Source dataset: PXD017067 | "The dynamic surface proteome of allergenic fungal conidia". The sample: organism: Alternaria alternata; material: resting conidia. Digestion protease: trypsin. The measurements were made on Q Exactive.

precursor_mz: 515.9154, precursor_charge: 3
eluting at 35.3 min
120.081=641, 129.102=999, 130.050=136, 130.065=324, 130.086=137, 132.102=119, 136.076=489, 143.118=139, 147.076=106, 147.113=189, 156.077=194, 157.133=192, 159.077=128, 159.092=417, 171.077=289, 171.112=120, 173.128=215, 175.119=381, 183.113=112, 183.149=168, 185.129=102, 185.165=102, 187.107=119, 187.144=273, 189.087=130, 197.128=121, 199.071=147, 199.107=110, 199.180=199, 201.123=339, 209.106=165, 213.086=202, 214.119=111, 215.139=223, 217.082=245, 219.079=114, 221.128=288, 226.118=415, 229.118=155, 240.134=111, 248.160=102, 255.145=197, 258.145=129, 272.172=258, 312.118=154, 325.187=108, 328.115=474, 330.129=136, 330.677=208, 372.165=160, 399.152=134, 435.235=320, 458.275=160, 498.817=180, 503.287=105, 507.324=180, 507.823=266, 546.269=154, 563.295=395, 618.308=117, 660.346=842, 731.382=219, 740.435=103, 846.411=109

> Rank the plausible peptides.
  ISWTPDDAPQYPR (very high)

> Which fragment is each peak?
136.076: imm. Y; 159.092: imm. W; 173.128: a2; 175.119: y1; 183.113: b2-H2O; 201.123: b2; 255.145: y2-NH3; 272.172: y2; 328.115: int(PDD); 330.677: y5++; 399.152: int(PDDA); 435.235: y3; 546.269: y4-NH3; 563.295: y4; 660.346: y5; 731.382: y6; 846.411: y7